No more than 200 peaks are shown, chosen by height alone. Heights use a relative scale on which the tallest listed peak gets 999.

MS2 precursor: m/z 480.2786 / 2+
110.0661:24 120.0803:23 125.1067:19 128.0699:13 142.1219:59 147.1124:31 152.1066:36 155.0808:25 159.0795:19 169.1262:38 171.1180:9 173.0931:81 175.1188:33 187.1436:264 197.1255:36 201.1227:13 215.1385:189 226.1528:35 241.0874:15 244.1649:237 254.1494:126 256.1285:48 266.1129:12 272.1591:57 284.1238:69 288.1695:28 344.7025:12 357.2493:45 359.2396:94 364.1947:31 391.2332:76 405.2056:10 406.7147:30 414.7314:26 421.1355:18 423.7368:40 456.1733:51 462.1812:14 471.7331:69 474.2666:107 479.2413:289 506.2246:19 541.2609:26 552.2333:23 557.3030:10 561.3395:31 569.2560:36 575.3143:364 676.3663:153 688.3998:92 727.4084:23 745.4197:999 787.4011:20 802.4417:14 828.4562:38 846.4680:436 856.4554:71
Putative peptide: LTGLTDAIR [confident, 99%]
Chemical formula: C41H74N12O14
Precursor error: -2.2 ppm
Intensity explained: 66%
Backbone bonds with an ion: 7 of 8
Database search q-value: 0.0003
Order not fixed by the main ion series: A7-I8
Explained peaks: y1 (175.1188); a2 (187.1436); b2-H2O (197.1255); b2 (215.1385); a3 (244.1649); b3-H2O (254.1494); b3 (272.1591); y6 2+ (344.7025); y3 (359.2396); y8-H2O 2+ (414.7314); y8 2+ (423.7368); y4 (474.2666); y5-H2O (557.3030); y5 (575.3143); y6 (688.3998); y7-H2O (727.4084); y7 (745.4197); y8-H2O (828.4562); y8 (846.4680)

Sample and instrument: The sample was obtained from Paramecium triaurelia. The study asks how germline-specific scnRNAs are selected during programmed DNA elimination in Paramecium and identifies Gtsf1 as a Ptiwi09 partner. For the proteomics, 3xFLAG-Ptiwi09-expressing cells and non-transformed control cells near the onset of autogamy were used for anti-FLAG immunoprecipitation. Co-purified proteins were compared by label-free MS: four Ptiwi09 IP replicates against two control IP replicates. Recorded for this sample: strain: 51; material: whole cells; time: about 1.5 h before onset of autogamy; extract: anti-FLAG immunoprecipitation. Proteins were digested with trypsin. The mass spectrometer was LTQ Orbitrap Elite.